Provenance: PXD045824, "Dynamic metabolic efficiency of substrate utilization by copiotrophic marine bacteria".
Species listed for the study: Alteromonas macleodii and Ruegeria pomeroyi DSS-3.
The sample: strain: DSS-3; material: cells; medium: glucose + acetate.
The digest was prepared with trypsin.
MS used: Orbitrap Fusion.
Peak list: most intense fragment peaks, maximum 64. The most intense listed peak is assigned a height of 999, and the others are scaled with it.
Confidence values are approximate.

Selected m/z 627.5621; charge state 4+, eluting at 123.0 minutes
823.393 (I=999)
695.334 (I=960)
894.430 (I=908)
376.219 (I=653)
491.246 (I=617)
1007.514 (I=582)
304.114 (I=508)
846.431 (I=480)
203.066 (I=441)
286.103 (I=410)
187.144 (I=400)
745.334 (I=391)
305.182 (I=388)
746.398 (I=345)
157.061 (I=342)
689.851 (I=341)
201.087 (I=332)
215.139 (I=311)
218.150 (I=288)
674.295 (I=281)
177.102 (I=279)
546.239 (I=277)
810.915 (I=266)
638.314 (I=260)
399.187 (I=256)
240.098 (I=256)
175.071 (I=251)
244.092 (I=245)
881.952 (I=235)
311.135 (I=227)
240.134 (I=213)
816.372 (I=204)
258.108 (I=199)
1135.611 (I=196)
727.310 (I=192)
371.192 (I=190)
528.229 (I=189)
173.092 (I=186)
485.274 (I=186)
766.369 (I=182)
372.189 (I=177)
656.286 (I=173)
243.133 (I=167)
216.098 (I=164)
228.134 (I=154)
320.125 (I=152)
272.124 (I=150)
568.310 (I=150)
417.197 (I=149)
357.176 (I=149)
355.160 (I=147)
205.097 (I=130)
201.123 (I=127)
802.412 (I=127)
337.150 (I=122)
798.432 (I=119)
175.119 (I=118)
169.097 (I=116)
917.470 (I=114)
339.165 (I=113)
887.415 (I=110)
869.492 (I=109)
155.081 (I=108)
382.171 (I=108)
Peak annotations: y2 = 218.150; y3 = 305.182; y4 = 376.219; y5 = 491.246; y6 = 638.314; y7 = 695.334; y8 = 766.369; y9 = 823.393; y10 = 894.430; y11 = 1007.514; y12 = 1135.611; y12^2 = 568.310; y14^2 = 689.851; y15^2 = 746.398; y16^2 = 810.915; y17^2 = 846.431; y18^2 = 881.952; y19^2 = 917.470; b2 = 203.066; b3 = 304.114; b4 = 417.197; b5 = 546.239; b6 = 674.295; b7 = 745.334; b8 = 816.372; b9 = 887.415; y2-NH3 = 201.123; y7-H2O^2 = 339.165; b3-H2O = 286.103; b4-H2O = 399.187; b5-H2O = 528.229; b6-H2O = 656.286; a2 = 175.071; internal-AE-CO = 173.092; internal-GF-CO = 177.102; internal-TL-CO = 187.144; internal-AE = 201.087; internal-GF = 205.097; internal-TL = 215.139; internal-NE-CO = 216.098; internal-LN = 228.134; internal-EQ-H2O = 240.098; internal-LE = 243.133; internal-NE = 244.092; internal-EQ = 258.108; internal-AAE = 272.124; internal-GFD = 320.125; internal-ELN = 357.176; internal-LEQ = 371.192; internal-NEK = 372.189; internal-LNEK = 485.274
Assignment: SDTLEQAAAELNEKLAGAGFDASAK [very strong, 99%]
Mods: none; Formula: C106H171N29O41; Monoisotopic mass: 2506.2187 Da; Precursor mass error: +0.2 ppm; Share of listed intensity explained: 88%; Bonds covered: 21 of 24; Precursor neutral mass: 2506.219 Da